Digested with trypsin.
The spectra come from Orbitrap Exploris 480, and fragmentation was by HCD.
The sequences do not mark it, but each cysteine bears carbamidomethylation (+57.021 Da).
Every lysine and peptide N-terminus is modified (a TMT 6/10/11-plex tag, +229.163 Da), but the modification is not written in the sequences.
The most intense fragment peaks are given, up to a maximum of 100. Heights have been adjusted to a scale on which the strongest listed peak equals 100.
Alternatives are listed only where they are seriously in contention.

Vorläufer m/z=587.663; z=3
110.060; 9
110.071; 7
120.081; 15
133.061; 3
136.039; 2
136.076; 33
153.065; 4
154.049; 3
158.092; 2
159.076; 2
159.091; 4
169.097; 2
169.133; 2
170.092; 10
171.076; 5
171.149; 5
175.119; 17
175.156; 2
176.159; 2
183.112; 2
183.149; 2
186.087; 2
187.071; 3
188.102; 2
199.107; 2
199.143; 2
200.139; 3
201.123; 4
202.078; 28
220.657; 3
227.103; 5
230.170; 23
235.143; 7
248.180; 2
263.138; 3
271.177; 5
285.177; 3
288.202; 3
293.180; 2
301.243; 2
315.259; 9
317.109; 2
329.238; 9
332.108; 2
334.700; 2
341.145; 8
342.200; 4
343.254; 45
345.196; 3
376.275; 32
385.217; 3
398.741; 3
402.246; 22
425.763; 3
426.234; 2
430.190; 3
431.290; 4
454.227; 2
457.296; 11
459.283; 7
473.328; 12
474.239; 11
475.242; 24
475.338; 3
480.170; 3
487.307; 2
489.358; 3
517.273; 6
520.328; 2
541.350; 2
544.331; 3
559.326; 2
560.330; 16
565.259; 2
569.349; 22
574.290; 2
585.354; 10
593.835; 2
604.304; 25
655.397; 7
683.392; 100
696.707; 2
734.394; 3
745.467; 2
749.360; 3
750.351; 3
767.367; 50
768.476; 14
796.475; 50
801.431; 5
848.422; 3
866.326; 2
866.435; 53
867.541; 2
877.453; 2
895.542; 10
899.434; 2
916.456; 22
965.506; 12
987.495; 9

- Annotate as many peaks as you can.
  175.119 (y(1) +R); 288.202 (y(2) +I); 402.246 (y(3) +N); 517.273 (y(4) +D); 604.304 (y(5) +S); 767.367 (y(6) +Y); 866.435 (y(7) +V); 965.506 (y(8) +V); 343.254 (b(1) +I); 569.349 (b(3) +PE); 683.392 (b(4) +N); 796.475 (b(5) +L); 895.542 (b(6) +V); 158.092 (y(1)-17); 271.177 (y(2)-17); 385.217 (y(3)-17); 749.360 (y(6)-18); 848.422 (y(7)-18); 315.259 (a(1)); 541.350 (a(3)); 655.397 (a(4)); 768.476 (a(5)); 171.149 (VV-28 internal); 199.107 (PE-28 internal); 199.143 (VV internal); 227.103 (PE internal); 235.143 (VY-28 internal); 263.138 (VY internal); 317.109 (SDN internal); 341.145 (PEN internal); 430.190 (SDNI internal); 454.227 (PENL internal); 480.170 (YSDN internal); 136.076 (Imm-Y); 230.170 (tag ion)

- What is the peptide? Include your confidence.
    IPENLVVYSDNIR	99%

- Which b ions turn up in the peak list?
  b1, b3, b4, b5 and b6.

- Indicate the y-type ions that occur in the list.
  y1, y2, y3, y4, y5, y6, y7 and y8.